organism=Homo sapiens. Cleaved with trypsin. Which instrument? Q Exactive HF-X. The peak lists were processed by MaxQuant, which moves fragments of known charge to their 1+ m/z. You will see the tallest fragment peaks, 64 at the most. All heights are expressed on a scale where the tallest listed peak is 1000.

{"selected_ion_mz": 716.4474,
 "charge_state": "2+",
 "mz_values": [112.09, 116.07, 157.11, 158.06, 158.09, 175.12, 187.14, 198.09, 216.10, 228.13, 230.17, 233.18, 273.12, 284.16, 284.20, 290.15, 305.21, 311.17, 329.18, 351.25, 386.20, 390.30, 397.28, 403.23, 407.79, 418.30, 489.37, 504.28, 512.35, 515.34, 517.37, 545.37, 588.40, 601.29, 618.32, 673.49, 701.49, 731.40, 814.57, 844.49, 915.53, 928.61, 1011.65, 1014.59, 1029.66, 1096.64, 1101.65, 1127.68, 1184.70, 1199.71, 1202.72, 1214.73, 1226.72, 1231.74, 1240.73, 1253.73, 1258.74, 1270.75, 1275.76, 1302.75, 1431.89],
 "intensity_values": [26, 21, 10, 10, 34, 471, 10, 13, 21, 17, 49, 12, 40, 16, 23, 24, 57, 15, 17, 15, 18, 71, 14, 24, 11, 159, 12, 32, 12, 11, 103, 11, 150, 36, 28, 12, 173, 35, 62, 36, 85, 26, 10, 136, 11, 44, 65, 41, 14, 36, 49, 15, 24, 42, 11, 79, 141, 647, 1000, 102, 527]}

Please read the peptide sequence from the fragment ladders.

The precursor's neutral mass is 1430.880 Da, given m/z 716.4474 and charge 2+.

For the y series, read from the C-terminus and start from water plus a proton (19.018):
y1 175.12: +156.10 = R
y2 290.15: +115.03 = D
y3 403.23: +113.08 = L/I
y4 504.28: +101.05 = T
y5 618.32: +114.04 = N
y6 731.40: +113.08 = L/I
y7 844.49: +113.09 = L/I
y8 915.53: +71.04 = A
y9 1014.59: +99.06 = V
What remains between the final y ion and the whole peptide (MH+)? 417.30 = L/I with the terminal +304.21

With a proton (1.007) as the starting point, the b ladder from the N-terminus reads:
b1 418.30: +417.29 = L/I with the terminal +304.21
b2 517.37: +99.07 = V
b3 588.40: +71.03 = A
b4 701.49: +113.09 = L/I
b5 814.57: +113.08 = L/I
b6 928.61: +114.04 = N
b7 1029.66: +101.05 = T
Beyond the last b ion, up to the whole peptide (MH+, less water): 384.22 = an open gap

matched_peptide = (tmtpro)-LVALLNTLDR; calculated_mass = 1430.878 Da. These steps cannot tell L from I.

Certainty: almost certain, 99%
Ions assigned:
- 175.12: y1 +R
- 290.15: y2 +D
- 403.23: y3 +L
- 504.28: y4 +T
- 618.32: y5 +N
- 731.40: y6 +L
- 844.49: y7 +L
- 915.53: y8 +A
- 1014.59: y9 +V
- 418.30: b1 +(tmtpro)-L
- 517.37: b2 +V
- 588.40: b3 +A
- 701.49: b4 +L
- 814.57: b5 +L
- 928.61: b6 +N
- 1029.66: b7 +T
- 157.11: y1-H2O
- 158.09: y1-NH3
- 273.12: y2-NH3
- 386.20: y3-NH3
- 601.29: y5-NH3
- 1011.65: b7-H2O
- 390.30: a1
- 489.37: a2
- 673.49: a4
- 1431.89: precursor
- 284.20: internal-VAL
- 311.17: internal-LNT-H2O
- 329.18: internal-LNT
- 397.28: internal-VALL
- 112.09: R-NH3 immonium
- 305.21: whole tag